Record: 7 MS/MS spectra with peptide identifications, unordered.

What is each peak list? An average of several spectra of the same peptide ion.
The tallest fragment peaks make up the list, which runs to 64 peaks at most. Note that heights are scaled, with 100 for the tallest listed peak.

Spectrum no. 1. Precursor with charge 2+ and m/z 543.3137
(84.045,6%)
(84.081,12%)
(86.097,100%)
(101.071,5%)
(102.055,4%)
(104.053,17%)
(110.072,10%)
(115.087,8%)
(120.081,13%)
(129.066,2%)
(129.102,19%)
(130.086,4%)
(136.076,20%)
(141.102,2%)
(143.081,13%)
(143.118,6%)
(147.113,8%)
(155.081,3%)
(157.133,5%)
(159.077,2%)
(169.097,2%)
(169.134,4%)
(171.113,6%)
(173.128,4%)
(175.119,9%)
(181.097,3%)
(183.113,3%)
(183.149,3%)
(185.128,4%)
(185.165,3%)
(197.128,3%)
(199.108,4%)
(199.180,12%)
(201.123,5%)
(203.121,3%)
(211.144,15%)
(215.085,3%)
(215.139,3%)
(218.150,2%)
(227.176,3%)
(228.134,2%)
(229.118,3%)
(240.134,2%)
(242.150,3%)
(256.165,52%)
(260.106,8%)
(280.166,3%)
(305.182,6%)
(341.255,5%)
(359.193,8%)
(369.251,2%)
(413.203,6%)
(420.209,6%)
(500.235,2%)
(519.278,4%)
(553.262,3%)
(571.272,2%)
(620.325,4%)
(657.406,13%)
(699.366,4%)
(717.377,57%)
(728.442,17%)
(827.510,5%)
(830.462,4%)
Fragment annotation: 86.097 -> L/I immonium | 717.377 -> y7 | 256.165 -> b3 | 129.102 -> y1-H2O | 211.144 -> int IP | 143.081 -> b2 | 84.081 -> K-NH3 immonium | 199.180 -> int LI-CO | 147.113 -> y1 | 359.193 -> y7 2+ | 115.087 -> a2 | 171.113 -> int PT-CO | 305.182 -> y3 | 413.203 -> int PTVD | 420.209 -> y4 | 201.123 -> y2-NH3 | 341.255 -> a4 | 157.133 -> int AL-CO | 830.462 -> y8 | 199.108 -> int PT | 519.278 -> y5 | 185.128 -> int AL | 130.086 -> y1-NH3 | 699.366 -> y7-H2O | 620.325 -> y6 | 181.097 -> int PT-H2O | 227.176 -> int LI | 183.149 -> int IP-CO | 159.077 -> int SA | 500.235 -> int PTVDS | 218.150 -> y2 | 369.251 -> b4 | 571.272 -> int PTVDSA
Peptide matches:
#1 AALIPTVDSAK	99%
Molecular formula: C48H84N12O16 | Bonds covered: 9 of 10

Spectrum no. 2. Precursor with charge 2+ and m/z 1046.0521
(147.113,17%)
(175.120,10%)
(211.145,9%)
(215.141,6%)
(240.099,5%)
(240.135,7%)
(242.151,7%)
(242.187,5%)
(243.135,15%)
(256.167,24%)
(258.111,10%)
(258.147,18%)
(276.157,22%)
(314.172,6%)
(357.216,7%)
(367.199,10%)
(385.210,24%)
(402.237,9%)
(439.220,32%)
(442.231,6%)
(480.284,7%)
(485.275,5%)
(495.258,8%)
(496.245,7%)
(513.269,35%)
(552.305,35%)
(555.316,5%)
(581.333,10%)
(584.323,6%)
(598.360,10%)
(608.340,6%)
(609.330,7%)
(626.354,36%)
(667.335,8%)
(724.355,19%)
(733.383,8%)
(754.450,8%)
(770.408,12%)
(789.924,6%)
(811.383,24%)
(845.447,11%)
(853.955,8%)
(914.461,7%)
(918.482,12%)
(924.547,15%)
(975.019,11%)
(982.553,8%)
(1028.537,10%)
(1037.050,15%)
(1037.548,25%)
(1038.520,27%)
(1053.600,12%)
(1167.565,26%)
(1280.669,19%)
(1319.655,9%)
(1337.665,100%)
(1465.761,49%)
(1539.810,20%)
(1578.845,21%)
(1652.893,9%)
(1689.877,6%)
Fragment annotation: 1337.665 -> y12 | 1465.761 -> y13 | 626.354 -> b6 | 552.305 -> y4 | 513.269 -> b5 | 439.220 -> y3 | 1038.520 -> y9 | 1167.565 -> y10 | 1037.548 -> prec-NH3 2+ | 385.210 -> b4 | 811.383 -> y7 | 256.167 -> b3 | 276.157 -> y2 | 1578.845 -> y14 | 1539.810 -> b15 | 724.355 -> y6 | 258.147 -> y2-H2O | 147.113 -> y1 | 1037.050 -> prec-H2O 2+ | 243.135 -> int LE | 924.547 -> b9 | 1053.600 -> b10 | 918.482 -> y16 2+ | 770.408 -> b15 2+ | 975.019 -> y17 2+ | 845.447 -> y15-NH3 2+ | 367.199 -> b4-H2O | 258.111 -> int EQ | 598.360 -> a6 | 1652.893 -> b16 | 1319.655 -> y12-H2O | 853.955 -> y15 2+ | 733.383 -> y13 2+ | 667.335 -> y5 | 495.258 -> b5-H2O | 754.450 -> b7 | 609.330 -> b6-NH3 | 242.151 -> int QL | 357.216 -> a4 | 496.245 -> b5-NH3 | 1689.877 -> y15-NH3 | 442.231 -> int ALEQ | 215.141 -> int LE-CO | 789.924 -> y14 2+ | 608.340 -> b6-H2O | 314.172 -> int ALE | 584.323 -> b11 2+ | 240.099 -> int EQ-H2O | 485.275 -> a5 | 242.187 -> int LK
Peptide matches:
#1 AALEQLKGLENLSGDLYEK	99%
Molecular formula: C92H151N23O32 | Bonds covered: 16 of 18

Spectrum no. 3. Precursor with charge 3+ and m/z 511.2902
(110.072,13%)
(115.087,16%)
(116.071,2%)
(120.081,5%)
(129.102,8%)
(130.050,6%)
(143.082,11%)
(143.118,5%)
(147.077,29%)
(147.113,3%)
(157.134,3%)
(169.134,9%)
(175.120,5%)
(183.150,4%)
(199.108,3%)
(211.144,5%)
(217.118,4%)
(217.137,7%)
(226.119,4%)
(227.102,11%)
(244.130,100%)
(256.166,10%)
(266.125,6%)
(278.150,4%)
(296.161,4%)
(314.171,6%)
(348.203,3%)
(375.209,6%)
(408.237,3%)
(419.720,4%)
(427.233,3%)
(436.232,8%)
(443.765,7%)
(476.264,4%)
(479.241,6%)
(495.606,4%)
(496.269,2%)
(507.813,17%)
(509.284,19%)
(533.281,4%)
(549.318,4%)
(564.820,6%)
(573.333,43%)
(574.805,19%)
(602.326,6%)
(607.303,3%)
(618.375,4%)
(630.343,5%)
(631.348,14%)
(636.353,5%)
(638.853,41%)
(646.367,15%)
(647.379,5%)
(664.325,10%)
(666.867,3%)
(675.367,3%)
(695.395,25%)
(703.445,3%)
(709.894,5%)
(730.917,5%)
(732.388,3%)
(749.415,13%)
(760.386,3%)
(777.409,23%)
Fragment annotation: 573.333 -> y10 2+ | 638.853 -> y11 2+ | 695.395 -> y12 2+ | 507.813 -> y9 2+ | 115.087 -> a2 | 143.082 -> b2 | 256.166 -> b3 | 129.102 -> y1-H2O | 564.820 -> y10-NH3 2+ | 730.917 -> y13 2+ | 630.343 -> y11-NH3 2+ | 147.113 -> y1
Peptide matches:
#1 AALMMGINRGTLRK	90%
Molecular formula: C64H118N22O17S2 | Bonds covered: 6 of 13

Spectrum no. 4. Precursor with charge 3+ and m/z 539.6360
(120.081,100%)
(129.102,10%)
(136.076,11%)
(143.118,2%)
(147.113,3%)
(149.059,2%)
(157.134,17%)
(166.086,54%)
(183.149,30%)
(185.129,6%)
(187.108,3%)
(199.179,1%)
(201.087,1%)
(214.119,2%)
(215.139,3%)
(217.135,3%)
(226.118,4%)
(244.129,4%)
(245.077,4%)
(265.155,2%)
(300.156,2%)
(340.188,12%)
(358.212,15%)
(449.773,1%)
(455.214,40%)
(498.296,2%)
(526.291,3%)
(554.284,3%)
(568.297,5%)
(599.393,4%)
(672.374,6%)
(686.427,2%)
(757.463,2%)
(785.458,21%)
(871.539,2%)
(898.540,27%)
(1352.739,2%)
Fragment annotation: 120.081 -> F immonium | 166.086 -> y1 | 455.214 -> int PIED | 898.540 -> b8 | 785.458 -> b7 | 157.134 -> a2 | 358.212 -> int PFL | 340.188 -> int PIE | 185.129 -> b2 | 672.374 -> b6 | 244.129 -> int DK | 245.077 -> int ED | 554.284 -> int PIEDV | 757.463 -> a7 | 300.156 -> b3 | 265.155 -> y2 | 498.296 -> b9 2+ | 1352.739 -> b12 | 449.773 -> b8 2+
Peptide matches:
#1 AIDKPFLLPIEDVF	99%
Molecular formula: C79H121N15O21 | Bonds covered: 8 of 13

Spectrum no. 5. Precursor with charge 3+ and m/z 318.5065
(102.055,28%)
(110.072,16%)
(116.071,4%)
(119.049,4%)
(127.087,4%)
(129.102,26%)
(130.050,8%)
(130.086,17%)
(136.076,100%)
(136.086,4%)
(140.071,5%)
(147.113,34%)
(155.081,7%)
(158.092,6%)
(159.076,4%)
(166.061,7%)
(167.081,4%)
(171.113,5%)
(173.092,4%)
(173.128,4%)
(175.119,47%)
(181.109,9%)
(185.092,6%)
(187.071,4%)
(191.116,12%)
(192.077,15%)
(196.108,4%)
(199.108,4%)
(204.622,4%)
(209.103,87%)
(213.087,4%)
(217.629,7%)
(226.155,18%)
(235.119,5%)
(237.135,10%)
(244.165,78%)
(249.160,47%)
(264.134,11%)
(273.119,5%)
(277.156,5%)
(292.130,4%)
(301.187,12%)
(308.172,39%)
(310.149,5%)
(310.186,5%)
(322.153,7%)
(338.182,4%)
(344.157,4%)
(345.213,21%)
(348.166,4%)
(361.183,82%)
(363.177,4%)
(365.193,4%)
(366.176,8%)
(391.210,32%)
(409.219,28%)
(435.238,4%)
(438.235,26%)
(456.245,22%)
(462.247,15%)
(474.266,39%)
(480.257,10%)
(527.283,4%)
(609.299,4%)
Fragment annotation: 209.103 -> b2 | 244.165 -> y2 | 308.172 -> b3 | 147.113 -> y1 | 391.210 -> b4-H2O | 409.219 -> b4 | 102.055 -> E immonium | 129.102 -> y1-H2O | 456.245 -> y4-H2O | 345.213 -> y3 | 226.155 -> y2-H2O | 130.086 -> y1-NH3 | 110.072 -> H immonium | 462.247 -> b5-H2O | 480.257 -> b5 | 237.135 -> int HV | 181.109 -> a2 | 155.081 -> int TA-H2O | 171.113 -> int TP-CO | 609.299 -> b6 | 196.108 -> b4-H2O 2+ | 199.108 -> int TP | 527.283 -> y5-H2O | 338.182 -> int HVT | 173.092 -> int TA
Peptide matches:
#1 AHVTAETPK	99%
Molecular formula: C41H68N12O14 | Bonds covered: 7 of 8

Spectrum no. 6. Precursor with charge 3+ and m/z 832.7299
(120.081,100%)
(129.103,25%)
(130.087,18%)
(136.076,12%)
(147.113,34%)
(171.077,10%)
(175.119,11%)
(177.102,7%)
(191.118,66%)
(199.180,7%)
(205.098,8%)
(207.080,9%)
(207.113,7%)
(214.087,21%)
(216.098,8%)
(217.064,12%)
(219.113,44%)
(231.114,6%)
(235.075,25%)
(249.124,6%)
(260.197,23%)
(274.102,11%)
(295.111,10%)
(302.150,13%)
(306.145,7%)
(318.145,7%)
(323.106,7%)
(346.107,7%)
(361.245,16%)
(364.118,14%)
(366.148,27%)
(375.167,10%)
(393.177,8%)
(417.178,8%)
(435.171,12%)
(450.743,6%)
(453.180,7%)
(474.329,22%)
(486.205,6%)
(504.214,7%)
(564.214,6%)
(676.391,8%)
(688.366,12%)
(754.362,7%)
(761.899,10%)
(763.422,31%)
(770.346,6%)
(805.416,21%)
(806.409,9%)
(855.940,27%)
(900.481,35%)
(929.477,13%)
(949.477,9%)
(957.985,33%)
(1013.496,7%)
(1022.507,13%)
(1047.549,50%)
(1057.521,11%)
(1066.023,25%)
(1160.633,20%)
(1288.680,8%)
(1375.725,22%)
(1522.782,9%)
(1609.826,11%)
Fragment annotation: 120.081 -> F immonium | 191.118 -> a2 | 1047.549 -> y9 | 219.113 -> b2 | 900.481 -> y8 | 147.113 -> y1 | 957.985 -> y17 2+ | 763.422 -> y7 | 366.148 -> b3 | 855.940 -> y15 2+ | 235.075 -> int M[+15.9949]S | 129.103 -> y1-H2O | 1066.023 -> y19 2+ | 260.197 -> y2 | 474.329 -> y4 | 1375.725 -> y12 | 805.416 -> y14 2+ | 1160.633 -> y10 | 130.087 -> y1-NH3 | 361.245 -> y3 | 364.118 -> int M[+15.9949]SE | 929.477 -> y16 2+ | 1022.507 -> y18 2+ | 302.150 -> b3-CH4SO | 688.366 -> y12 2+ | 217.064 -> int M[+15.9949]S-H2O | 435.171 -> b4-H2O | 1609.826 -> y14 | 274.102 -> int SEG | 295.111 -> int FM[+15.9949] | 761.899 -> y13 2+ | 207.080 -> int M[+15.9949]S-CO | 1522.782 -> y13 | 949.477 -> y17-NH3 2+ | 676.391 -> y6 | 393.177 -> int GFTS | 205.098 -> int GF | 216.098 -> int SQ | 306.145 -> int GFT | 1013.496 -> y18-H2O 2+ | 346.107 -> int M[+15.9949]SE-H2O | 453.180 -> b4 | 177.102 -> int GF-CO | 564.214 -> b5-H2O | 231.114 -> int FT-H2O | 249.124 -> int FT | 450.743 -> y8 2+
Peptide matches:
#1 AFM[+15.9949]SEGFTSFSQIFHSSDLTIK	99%
Molecular formula: C113H166N26O36S | Bonds covered: 18 of 21

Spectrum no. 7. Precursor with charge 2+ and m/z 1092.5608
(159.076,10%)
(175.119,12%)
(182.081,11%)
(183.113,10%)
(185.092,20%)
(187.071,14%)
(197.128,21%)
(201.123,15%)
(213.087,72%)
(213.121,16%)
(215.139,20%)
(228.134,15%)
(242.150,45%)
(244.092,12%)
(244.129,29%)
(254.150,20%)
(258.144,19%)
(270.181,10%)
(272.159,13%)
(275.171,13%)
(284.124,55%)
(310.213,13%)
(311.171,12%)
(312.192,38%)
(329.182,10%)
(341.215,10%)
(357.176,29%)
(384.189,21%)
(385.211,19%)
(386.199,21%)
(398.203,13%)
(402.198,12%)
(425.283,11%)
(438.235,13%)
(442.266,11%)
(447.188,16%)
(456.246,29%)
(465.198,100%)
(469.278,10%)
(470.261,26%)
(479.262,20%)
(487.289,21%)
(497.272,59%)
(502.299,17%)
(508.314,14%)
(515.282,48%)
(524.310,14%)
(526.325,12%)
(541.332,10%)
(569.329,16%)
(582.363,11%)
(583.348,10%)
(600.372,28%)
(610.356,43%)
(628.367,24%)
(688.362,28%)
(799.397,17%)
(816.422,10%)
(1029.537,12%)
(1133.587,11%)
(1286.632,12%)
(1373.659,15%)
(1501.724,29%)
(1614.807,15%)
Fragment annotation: 242.150 -> b3 | 456.246 -> b5 | 688.362 -> y6 | 386.199 -> y3-NH3 | 258.144 -> y2-NH3 | 502.299 -> y4 | 799.397 -> y7-NH3 | 569.329 -> b6 | 438.235 -> b5-H2O | 275.171 -> y2 | 341.215 -> b4 | 816.422 -> y7 | 541.332 -> a6
Peptide matches:
#1 AGLVDILGASGAEN[+0.9840]VQGEVQQK	90%
Molecular formula: C92H154N26O35 | Bonds covered: 8 of 21

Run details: The sample under study is from Escherichia coli. Fragmentation technique: HCD.